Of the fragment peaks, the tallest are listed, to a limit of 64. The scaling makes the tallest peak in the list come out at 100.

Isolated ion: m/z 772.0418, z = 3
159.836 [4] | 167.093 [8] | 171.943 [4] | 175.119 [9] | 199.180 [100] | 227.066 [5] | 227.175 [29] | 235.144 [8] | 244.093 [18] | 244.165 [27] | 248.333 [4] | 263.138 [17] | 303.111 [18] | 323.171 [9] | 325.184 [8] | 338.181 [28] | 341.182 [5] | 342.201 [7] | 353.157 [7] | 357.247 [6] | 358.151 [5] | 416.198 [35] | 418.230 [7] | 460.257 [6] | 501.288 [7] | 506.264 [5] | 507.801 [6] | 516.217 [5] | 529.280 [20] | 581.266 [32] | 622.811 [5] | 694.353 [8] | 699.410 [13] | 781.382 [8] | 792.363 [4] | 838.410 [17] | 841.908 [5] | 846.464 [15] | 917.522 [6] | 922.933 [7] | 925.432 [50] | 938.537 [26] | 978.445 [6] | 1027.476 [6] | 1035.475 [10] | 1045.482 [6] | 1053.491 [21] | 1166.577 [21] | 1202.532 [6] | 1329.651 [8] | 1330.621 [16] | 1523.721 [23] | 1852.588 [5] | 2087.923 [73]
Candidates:
1. LIDQYGTH[Carbamidomethyl]YLQSGSLGGEYR [good]
Mods: carbamidomethylation on H8 | Precursor mass error: +0.4 ppm | Share of listed intensity explained: 61% | Bonds covered: 14 of 19 | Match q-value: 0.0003 | Protein's organism: Homo sapiens
Fragment ions:
175.12 y1
338.18 y2
581.27 y5
694.35 y6
781.38 y7
838.41 y8
925.43 y9
1053.49 y10
1166.58 y11
1329.65 y12
1523.72 y13
922.93 y16^2
2087.92 y18
227.18 b2
342.20 b3
1035.48 y10-H2O
978.45 y17-NH3^2
622.81 b10-NH3^2
199.18 a2
244.09 int. DQ
353.16 int. GTH[Carbamidomethyl]
358.15 int. H[Carbamidomethyl]Y
516.22 int. YGTH[Carbamidomethyl]

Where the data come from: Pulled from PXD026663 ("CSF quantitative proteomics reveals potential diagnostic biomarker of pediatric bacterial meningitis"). The material is from Homo sapiens. Experimental condition: material: cerebrospinal fluid. Proteolysis: trypsin. The mass spectrometer used for acquisition was Q Exactive. Fragment peaks have been charge-reduced to 1+ wherever their charge could be determined.